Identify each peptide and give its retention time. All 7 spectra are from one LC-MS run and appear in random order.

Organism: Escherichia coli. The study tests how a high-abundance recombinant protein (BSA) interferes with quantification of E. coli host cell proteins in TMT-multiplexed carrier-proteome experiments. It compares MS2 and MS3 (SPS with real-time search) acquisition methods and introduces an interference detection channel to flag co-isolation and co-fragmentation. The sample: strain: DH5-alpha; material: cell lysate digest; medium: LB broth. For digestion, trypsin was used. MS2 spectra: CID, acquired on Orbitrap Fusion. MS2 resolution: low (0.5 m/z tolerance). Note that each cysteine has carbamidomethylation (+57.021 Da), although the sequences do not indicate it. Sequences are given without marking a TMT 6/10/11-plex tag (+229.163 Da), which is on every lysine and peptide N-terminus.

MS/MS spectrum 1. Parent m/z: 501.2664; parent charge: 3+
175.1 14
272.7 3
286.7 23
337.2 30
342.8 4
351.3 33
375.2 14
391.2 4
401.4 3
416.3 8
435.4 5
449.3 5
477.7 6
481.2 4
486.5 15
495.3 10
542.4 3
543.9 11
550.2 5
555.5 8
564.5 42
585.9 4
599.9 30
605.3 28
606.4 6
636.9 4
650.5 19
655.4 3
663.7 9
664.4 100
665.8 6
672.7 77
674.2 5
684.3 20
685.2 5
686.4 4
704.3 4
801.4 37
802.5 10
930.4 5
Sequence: GEREPVTEAER - 99%
Annotated peaks: 664.4 (b10++) | 564.5 (b8++) | 801.4 (y7) | 351.3 (b4++) | 599.9 (b9++) | 605.3 (y5) | 286.7 (b3++) | 684.3 (b4-NH3) | 375.2 (y3) | 175.1 (y1) | 543.9 (y9++) | 802.5 (y7 iso1) | 495.3 (p-H2O+++) | 555.5 (b8-H2O++) | 416.3 (b2) | 606.4 (y5 iso1) | 685.2 (b4-NH3 iso1) | 449.3 (b6++) | 930.4 (y8) | 704.3 (y6) | 401.4 (y7++) | 655.4 (b10-H2O++)
Elution time: 8.4 minutes

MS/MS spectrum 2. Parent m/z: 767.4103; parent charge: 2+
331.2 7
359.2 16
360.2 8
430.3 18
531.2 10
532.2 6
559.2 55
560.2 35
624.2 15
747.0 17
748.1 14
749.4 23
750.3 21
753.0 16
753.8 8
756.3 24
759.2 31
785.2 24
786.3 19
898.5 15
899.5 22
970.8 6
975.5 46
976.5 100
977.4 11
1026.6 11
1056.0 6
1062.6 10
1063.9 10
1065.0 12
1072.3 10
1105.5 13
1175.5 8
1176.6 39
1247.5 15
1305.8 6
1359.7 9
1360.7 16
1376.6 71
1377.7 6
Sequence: EAEPEIYNAIR - 99%
Annotated peaks: 559.2 (b3) | 975.5 (y8) | 749.4 (y6) | 430.3 (b2) | 359.2 (b1 or y3) | 898.5 (b6) | 531.2 (a3) | 1359.7 (b10) | 331.2 (a1)
Elution time: 19.8 minutes

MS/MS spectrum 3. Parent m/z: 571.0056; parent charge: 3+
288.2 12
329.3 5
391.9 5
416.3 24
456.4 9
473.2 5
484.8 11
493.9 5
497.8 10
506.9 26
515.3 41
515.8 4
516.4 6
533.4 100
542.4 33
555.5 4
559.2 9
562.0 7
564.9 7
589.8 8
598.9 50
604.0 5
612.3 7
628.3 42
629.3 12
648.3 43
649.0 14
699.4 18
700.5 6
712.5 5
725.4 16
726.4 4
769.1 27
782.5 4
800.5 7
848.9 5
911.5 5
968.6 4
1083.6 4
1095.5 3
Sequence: VPEGIGETAIVQIR - 99%
Annotated peaks: 533.4 (b9-H2O++) | 598.9 (b10++) | 648.3 (b11++) | 628.3 (y5) | 515.3 (y4) | 542.4 (b9++) | 769.1 (b13++) | 506.9 (b8++) | 416.3 (y3) | 699.4 (y6) | 725.4 (b5) | 629.3 (y5 iso1) | 288.2 (y2) | 484.8 (y9-H2O++) | 497.8 (b8-H2O++) | 456.4 (b7++ or y8-H2O++) | 589.8 (b10-H2O++) | 612.3 (b4) | 800.5 (y7) | 700.5 (y6 iso1) | 712.5 (b12++) | 911.5 (b7) | 329.3 (b1) | 493.9 (y9++) | 968.6 (y9-H2O) | 1083.6 (b9) | 726.4 (b5 iso1)
Elution time: 61.7 minutes

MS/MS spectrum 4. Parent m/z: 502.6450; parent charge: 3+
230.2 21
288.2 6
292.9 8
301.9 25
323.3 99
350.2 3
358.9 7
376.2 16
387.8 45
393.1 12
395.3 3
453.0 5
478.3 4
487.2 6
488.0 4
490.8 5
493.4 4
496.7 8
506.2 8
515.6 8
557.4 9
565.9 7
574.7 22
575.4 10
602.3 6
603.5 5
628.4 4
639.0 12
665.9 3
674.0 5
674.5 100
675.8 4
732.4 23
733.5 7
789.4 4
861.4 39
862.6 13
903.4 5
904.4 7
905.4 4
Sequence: YIPEELRK - 99%
Annotated peaks: 323.3 (y3++) | 387.8 (y4++) | 861.4 (b5) | 301.9 (y5+++) | 732.4 (b4) | 376.2 (y1) | 862.6 (b5 iso1) | 393.1 (b1) | 575.4 (a3) | 496.7 (p-H2O+++) | 506.2 (b2) | 733.5 (b4 iso1) | 565.9 (b7++) | 903.4 (y5) | 628.4 (y3-NH3) | 478.3 (a2)
Elution time: 18.1 minutes

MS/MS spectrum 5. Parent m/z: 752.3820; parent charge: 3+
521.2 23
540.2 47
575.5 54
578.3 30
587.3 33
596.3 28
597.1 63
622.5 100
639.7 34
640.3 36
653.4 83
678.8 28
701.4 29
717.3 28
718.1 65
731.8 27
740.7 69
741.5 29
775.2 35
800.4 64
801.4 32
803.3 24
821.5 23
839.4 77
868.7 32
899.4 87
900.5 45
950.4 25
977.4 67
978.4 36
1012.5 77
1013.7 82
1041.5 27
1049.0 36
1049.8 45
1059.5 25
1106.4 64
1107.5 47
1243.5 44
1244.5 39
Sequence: IEDNVVIHENNVENMTR - 99%
Annotated peaks: 622.5 (y10++) | 899.4 (b6) | 1012.5 (b7) | 977.4 (y8) | 800.4 (b5) | 1106.4 (y9) | 575.5 (b8++) | 1107.5 (y9 iso1) | 900.5 (b6 iso1) | 1243.5 (y10) | 1244.5 (y10 iso1) | 640.3 (b9++) | 978.4 (y8 iso1) | 587.3 (b3) | 801.4 (b5 iso1) | 701.4 (b4) | 678.8 (y11++) | 1041.5 (b16++) | 803.3 (b12++) | 521.2 (y4)
Elution time: 18.2 minutes

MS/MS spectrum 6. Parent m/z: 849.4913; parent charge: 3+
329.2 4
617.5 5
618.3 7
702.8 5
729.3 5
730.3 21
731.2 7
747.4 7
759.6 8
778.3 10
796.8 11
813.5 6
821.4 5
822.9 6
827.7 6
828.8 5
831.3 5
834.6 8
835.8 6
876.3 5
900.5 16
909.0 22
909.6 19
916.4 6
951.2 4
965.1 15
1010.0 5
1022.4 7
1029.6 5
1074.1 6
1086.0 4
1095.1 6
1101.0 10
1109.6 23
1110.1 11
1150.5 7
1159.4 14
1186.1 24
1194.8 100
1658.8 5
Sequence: VAQSDSVINGLKEENQK - 99%
Annotated peaks: 1109.6 (y16++) | 909.0 (y12++) | 730.3 (b5) | 900.5 (b13++) | 965.1 (b14++) | 1101.0 (y16-NH3++ or y16-H2O++) | 759.6 (y9++) | 731.2 (b5 iso1) | 618.3 (y3) | 747.4 (y4) | 1022.4 (b15++) | 916.4 (b7) | 1074.1 (y15++) | 702.8 (y8++) | 729.3 (y4-H2O) | 1029.6 (b8) | 876.3 (y5) | 1010.0 (y14++) | 617.5 (y6++) | 329.2 (b1) | 1086.0 (b16++)
Elution time: 24.3 minutes

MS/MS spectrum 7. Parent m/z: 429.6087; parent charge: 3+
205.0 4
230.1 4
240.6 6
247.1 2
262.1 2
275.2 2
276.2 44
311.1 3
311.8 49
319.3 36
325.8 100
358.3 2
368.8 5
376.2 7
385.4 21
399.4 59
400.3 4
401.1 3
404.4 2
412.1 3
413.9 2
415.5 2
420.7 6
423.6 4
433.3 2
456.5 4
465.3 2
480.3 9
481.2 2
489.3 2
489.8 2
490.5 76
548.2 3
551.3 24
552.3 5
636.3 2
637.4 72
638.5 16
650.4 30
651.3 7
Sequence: IHAVFGGK - 99%
Annotated peaks: 325.8 (b4++) | 637.4 (y4) | 399.4 (b5++) | 276.2 (b3++) | 319.3 (y4++) | 650.4 (b4) | 551.3 (b3) | 638.5 (y4 iso1) | 480.3 (b2) | 376.2 (y1) | 651.3 (b4 iso1) | 240.6 (b2++) | 552.3 (b3 iso1) | 368.8 (y5++) | 481.2 (b2 iso1) | 433.3 (y2) | 404.4 (y6++)
Elution time: 17.5 minutes